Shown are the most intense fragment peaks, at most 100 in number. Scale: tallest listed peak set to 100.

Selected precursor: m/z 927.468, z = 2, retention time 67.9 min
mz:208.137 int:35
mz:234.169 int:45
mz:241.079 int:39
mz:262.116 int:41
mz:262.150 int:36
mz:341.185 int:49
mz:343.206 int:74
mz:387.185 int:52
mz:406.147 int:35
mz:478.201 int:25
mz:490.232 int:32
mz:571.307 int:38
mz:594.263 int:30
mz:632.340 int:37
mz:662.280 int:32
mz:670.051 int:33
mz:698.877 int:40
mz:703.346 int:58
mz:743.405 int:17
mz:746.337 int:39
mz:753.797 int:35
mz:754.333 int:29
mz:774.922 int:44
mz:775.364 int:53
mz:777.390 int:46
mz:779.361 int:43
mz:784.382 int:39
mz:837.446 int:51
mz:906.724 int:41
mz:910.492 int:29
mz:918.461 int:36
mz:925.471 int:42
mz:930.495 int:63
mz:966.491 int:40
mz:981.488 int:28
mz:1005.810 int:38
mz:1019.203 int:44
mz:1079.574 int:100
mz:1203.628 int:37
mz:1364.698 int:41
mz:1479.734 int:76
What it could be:
  NFLDGDLIESFLDLSR (prob. 0.99)
Chemical formula: C83H128N20O28; Calculated mass: 1852.9207 Da; Bond coverage: 8 of 15
Labelled peaks: y2 = 262.150, y7 = 837.446, y8 = 966.491, y9 = 1079.574, y13 = 1479.734, b2 = 262.116, b4 = 490.232, b6 = 662.280, b7 = 775.364, precursor-H2O++ = 918.461

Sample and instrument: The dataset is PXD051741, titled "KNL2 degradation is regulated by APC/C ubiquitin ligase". organism=Arabidopsis thaliana. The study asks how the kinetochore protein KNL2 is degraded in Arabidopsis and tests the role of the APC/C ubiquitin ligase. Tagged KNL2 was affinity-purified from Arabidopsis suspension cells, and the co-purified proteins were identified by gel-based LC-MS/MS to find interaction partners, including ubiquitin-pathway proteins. The sample: extract: IgG bead affinity purification, in-gel tryptic digest. Enzymatic digestion was performed using trypsin. Analysis was carried out on maXis.